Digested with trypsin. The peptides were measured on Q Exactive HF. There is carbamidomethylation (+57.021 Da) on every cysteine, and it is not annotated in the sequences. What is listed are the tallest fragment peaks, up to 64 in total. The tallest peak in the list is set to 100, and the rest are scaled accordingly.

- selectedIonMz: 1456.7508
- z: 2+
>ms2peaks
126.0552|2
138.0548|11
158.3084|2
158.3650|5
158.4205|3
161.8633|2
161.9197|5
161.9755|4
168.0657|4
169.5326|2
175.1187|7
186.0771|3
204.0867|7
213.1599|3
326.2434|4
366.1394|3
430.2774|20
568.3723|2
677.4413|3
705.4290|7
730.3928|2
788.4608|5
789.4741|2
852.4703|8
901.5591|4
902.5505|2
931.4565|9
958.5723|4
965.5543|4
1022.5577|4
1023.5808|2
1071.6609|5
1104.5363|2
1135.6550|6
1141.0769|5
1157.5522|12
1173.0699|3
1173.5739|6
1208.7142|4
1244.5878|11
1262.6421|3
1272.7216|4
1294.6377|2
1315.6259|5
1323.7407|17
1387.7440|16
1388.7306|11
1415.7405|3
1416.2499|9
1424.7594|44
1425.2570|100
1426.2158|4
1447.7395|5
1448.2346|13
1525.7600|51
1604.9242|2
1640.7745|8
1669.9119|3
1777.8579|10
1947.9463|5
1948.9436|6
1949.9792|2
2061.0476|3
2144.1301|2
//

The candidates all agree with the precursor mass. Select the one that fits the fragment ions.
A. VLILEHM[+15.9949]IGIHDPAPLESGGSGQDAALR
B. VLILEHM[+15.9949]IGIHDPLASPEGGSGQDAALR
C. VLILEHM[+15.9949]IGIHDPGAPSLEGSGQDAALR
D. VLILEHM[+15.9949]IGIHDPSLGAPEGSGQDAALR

Choice B, VLILEHM[+15.9949]IGIHDPLASPEGGSGQDAALR. Count the b and y ions that match: 21 for A, 24 for B, 20 for C and 20 for D.

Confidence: high, 99%
Explained peaks: y1 at 175.1187 | b2 at 213.1599 | b3 at 326.2434 | y4 at 430.2774 | b5 at 568.3723 | b6 at 705.4290 | y7 at 730.3928 | b7 at 852.4703 | y10 at 931.4565 | b9-CH4SO at 958.5723 | b8 at 965.5543 | b9 at 1022.5577 | b10-CH4SO at 1071.6609 | y22++ at 1104.5363 | b10 at 1135.6550 | y23-CH4SO++ at 1141.0769 | y12 at 1157.5522 | y23++ at 1173.0699 | y23++ isotope at 1173.5739 | b11-CH4SO at 1208.7142 | y13 at 1244.5878 | b11 at 1272.7216 | y14 at 1315.6259 | b12-CH4SO at 1323.7407 | b12 at 1387.7440 | precursor-CH4SO++ at 1424.7594 | precursor-CH4SO++ isotope at 1425.2570 | precursor-H2O++ at 1447.7395 | precursor-NH3++ at 1448.2346 | y16 at 1525.7600 | b15-CH4SO at 1604.9242 | y17 at 1640.7745 | y18 at 1777.8579 | y20 at 1947.9463 | y20 isotope at 1948.9436 | y21 at 2061.0476